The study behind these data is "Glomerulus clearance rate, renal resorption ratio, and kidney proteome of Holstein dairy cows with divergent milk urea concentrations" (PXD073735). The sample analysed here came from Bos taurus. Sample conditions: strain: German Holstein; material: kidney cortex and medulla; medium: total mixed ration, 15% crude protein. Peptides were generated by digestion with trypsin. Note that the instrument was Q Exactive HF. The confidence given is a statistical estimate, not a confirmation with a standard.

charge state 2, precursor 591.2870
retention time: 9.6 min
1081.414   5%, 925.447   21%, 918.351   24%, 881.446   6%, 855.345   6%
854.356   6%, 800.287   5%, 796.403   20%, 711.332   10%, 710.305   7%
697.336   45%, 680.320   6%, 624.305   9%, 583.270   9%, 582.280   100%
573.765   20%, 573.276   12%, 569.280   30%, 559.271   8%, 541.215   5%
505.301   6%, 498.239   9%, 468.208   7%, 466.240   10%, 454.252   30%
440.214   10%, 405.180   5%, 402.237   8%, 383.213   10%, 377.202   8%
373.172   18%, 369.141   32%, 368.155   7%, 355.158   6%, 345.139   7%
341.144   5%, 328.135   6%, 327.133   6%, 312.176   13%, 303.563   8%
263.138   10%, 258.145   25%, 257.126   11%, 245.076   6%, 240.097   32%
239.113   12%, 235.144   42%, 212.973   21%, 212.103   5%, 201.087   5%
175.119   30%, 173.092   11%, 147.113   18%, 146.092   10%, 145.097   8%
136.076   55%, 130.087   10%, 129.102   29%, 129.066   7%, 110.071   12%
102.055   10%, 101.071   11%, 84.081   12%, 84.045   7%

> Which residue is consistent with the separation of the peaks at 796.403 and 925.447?
Spacing 129.044 -> glutamate (E), residue mass 129.043.

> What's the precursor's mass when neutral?
Evaluating 2 × (m/z − 1.00728) gives 1180.559 Da.

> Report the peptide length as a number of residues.
10 residues.

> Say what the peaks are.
{"E-H2O immonium": 84.045, "a1": 101.071, "E immonium": 102.055, "H immonium": 110.071, "y1": 175.119, "b2-H2O": 239.113, "b2-NH3": 240.097, "b2": 257.126, "y2": 312.176, "b3-H2O": 368.155, "b3-NH3": 369.141, "y3": 383.213, "y4": 454.252, "b4-NH3": 468.208, "y5": 569.280, "p-H2O^2": 582.280, "y6-NH3": 680.320, "y6": 697.336, "b6-H2O": 710.305, "y7": 796.403, "y8": 925.447}

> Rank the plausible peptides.
QQEVQDAAHR
Probability correct: 99%

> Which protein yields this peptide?
E3 ubiquitin/ISG15 ligase TRIM25 (TRIM25, A6QLA8), residues 228 to 237.

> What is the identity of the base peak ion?
You are looking at p-H2O^2 at m/z 582.280, which corresponds to the whole peptide after loss of water.

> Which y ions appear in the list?
y1, y2, y3, y4, y5, y6, y7 and y8.

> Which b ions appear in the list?
b2.